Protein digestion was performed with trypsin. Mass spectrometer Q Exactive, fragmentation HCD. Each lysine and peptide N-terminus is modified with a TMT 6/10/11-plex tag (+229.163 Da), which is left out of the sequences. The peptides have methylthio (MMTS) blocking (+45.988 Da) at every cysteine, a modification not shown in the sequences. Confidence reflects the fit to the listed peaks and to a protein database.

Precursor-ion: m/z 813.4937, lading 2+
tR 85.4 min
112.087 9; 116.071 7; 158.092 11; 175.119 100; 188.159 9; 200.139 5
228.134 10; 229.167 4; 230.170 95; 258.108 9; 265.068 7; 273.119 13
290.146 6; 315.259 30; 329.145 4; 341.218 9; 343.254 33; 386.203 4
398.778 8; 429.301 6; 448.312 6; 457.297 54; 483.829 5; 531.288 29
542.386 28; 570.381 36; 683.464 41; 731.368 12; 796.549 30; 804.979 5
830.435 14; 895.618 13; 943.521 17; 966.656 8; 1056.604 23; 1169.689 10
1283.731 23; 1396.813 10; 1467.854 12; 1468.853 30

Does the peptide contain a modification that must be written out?
No.

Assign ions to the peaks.
| m/z | ion |
|---|---|
| 175.12 | y1+ +R |
| 290.15 | y2+ +D |
| 531.29 | y5+ +GAI |
| 731.37 | y7+ +AE |
| 830.44 | y8+ +V |
| 943.52 | y9+ +I |
| 1056.60 | y10+ +I |
| 1169.69 | y11+ +I |
| 1283.73 | y12+ +N |
| 343.25 | b1+ +L |
| 457.30 | b2+ +N |
| 570.38 | b3+ +I |
| 683.46 | b4+ +I |
| 796.55 | b5+ +I |
| 895.62 | b6+ +V |
| 966.66 | b7+ +A |
| 158.09 | y1-NH3+ |
| 273.12 | y2-NH3+ |
| 386.20 | y3-NH3+ |
| 315.26 | a1+ |
| 429.30 | a2+ |
| 542.39 | a3+ |
| 804.98 | prec-NH3++ |
| 200.14 | int NI-CO |
| 228.13 | int NI |
| 258.11 | int AEG |
| 329.15 | int AEGA |
| 341.22 | int NII |
| 112.09 | imm R-NH3 |
| 230.17 | whole tag |

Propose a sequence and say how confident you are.
LNIIIVAEGAIDR
ID confidence: 99%